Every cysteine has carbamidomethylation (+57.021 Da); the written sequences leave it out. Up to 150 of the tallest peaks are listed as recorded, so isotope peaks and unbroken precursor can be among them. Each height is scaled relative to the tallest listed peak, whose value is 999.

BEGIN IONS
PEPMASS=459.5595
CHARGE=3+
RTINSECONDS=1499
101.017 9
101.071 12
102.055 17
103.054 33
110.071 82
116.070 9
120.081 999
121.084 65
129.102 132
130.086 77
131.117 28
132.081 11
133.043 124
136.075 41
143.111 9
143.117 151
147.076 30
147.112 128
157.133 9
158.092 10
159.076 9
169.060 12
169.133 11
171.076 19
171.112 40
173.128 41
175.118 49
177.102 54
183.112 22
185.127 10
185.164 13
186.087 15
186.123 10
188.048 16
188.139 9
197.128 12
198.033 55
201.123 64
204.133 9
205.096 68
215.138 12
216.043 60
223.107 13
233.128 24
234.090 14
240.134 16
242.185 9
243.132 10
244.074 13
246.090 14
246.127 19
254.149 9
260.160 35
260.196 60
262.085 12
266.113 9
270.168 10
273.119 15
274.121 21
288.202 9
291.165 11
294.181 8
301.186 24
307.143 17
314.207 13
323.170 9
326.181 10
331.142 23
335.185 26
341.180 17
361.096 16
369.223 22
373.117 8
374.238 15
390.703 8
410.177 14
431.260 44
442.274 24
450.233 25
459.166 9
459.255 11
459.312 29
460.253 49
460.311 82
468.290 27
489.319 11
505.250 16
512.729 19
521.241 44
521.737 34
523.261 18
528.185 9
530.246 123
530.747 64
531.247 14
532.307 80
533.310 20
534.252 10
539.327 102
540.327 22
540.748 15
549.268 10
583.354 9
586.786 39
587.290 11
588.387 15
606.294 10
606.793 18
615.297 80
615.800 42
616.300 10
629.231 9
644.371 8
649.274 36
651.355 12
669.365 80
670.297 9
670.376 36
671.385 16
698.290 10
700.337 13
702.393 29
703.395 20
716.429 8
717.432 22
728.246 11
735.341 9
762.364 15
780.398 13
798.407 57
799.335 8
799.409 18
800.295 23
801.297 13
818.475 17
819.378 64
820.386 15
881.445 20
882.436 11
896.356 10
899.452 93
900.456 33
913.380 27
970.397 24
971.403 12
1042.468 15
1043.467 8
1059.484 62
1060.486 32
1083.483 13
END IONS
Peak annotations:
147.11 y1 +K
260.20 y2 +L
374.24 y3 +N
431.26 y4 +G
532.31 y5 +T
669.37 y6 +H
335.19 y6++
798.41 y7 +E
899.45 y8 +T
450.23 y8++
1059.48 y9 +C
530.25 y9++
586.79 y10++ +L
615.30 y11++ +G
205.10 b2 +FG
129.10 y1-H2O
130.09 y1-NH3
242.19 y2-H2O
651.36 y6-H2O
326.18 y6-H2O++
780.40 y7-H2O
390.70 y7-H2O++
881.45 y8-H2O
882.44 y8-NH3
521.24 y9-H2O++
606.29 y11-H2O++
177.10 a2
143.12 internal GL-CO
159.08 internal TG
171.11 internal GL
234.09 internal CT-CO
244.07 internal CT-H2O
246.13 internal LC-CO
262.09 internal CT
273.12 internal TGN
274.12 internal LC
331.14 internal GLC
410.18 internal HTGN
528.19 internal CTEH
102.06 imm E
110.07 imm H
120.08 imm F
133.04 imm C(cam)
121.08 imm F 13C
530.75 y9++ 13C
531.25 y9++ 13C2
533.31 y5 13C
587.29 y10++ 13C
615.80 y11++ 13C
616.30 y11++ 13C2
799.41 y7 13C
900.46 y8 13C
1060.49 y9 13C
Best hit: FGLCTEHTGNLK
Certainty: 99%
Close rivals: nothing close
Mods: only the fixed ones
Chemical formula: C59H93N17O19S
Precursor error: +0.9 ppm
Bonds covered: 11 of 11
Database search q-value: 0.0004
Observed mass: 1375.657 Da
Peptide ends: one end was not made by the enzyme

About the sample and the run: Sample from Actinia fragacea. Sample details: extract: SDT buffer protein extract, trypsin digest. Proteins were subjected to digestion with trypsin. Instrument | Q Exactive HF.